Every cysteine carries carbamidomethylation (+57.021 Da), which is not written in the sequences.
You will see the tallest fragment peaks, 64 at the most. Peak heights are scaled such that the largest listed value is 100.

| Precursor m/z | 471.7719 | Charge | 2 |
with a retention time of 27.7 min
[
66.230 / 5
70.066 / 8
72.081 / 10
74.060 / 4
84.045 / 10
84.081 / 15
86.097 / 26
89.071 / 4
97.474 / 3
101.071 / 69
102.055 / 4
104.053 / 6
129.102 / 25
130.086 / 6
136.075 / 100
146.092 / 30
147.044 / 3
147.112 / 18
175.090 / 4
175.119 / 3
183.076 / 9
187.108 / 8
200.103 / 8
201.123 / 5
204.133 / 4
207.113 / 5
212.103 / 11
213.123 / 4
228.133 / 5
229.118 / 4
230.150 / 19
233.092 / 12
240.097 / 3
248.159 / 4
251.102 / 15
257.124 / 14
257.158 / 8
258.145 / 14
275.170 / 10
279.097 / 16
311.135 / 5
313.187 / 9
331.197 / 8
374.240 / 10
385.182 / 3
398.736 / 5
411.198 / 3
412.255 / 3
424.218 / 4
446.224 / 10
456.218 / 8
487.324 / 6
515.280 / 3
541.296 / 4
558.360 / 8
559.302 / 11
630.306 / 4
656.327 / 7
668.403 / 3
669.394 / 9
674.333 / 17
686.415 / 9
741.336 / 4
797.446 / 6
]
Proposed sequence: QQQARRR, probability 75%; or something else, probability 25%
Precursor neutral mass: 941.529 Da
Fragment matches: 84.05 is immonium Q-NH3 | 101.07 is a1 | 175.12 is y1 | 240.10 is b2-NH3 | 257.12 is b2 | 385.18 is b3 | 456.22 is b4 | 487.32 is y3 | 558.36 is y4 | 669.39 is y5-NH3 | 686.42 is y5 | 797.45 is y6-NH3

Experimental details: Biological source: Mus musculus. Recorded for this sample: genotype: wild type. Cleaved with trypsin. Precursors were fragmented using HCD; instrument: Q Exactive Plus.